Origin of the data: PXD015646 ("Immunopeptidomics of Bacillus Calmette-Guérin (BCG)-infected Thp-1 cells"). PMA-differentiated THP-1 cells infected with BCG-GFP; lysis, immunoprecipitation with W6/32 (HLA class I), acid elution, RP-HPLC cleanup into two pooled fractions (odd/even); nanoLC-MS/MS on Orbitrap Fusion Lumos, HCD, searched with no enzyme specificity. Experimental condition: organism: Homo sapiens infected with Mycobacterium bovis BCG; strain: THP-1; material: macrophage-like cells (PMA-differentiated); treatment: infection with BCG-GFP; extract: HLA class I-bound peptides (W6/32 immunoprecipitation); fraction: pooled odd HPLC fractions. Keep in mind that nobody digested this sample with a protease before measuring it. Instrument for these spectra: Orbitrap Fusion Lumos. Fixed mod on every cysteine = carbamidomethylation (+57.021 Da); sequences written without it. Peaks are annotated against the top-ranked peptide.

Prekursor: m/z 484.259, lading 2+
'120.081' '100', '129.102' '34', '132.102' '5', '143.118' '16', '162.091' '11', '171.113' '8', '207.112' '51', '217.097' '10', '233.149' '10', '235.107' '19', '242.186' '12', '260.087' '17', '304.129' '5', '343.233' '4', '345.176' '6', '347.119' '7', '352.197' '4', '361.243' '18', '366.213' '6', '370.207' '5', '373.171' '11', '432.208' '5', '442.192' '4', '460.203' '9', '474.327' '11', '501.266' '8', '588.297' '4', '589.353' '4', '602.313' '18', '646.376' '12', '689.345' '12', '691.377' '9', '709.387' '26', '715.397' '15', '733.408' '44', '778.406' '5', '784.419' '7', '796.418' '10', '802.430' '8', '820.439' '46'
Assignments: {"120.081": "F immonium", "132.102": "y1", "207.112": "a2", "217.097": "b2-H2O", "233.149": "y2", "235.107": "b2", "242.186": "internal LK", "260.087": "internal SGD", "304.129": "b3-H2O", "343.233": "y3-H2O", "347.119": "internal SSGD", "361.243": "y3", "373.171": "internal SGDL", "474.327": "y4", "589.353": "y5", "646.376": "y6", "715.397": "y7-H2O", "733.408": "y7", "802.430": "y8-H2O", "820.439": "y8"}
Peptide: FSSGDLKTL - almost certain, 99%
Modified residues: none; Elemental formula: C43H70N10O15; Monoisotopic mass: 966.5022 Da; Intensity explained: 66%; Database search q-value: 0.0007; Precursor neutral mass: 966.503 Da; Order not fixed by the main ion series: none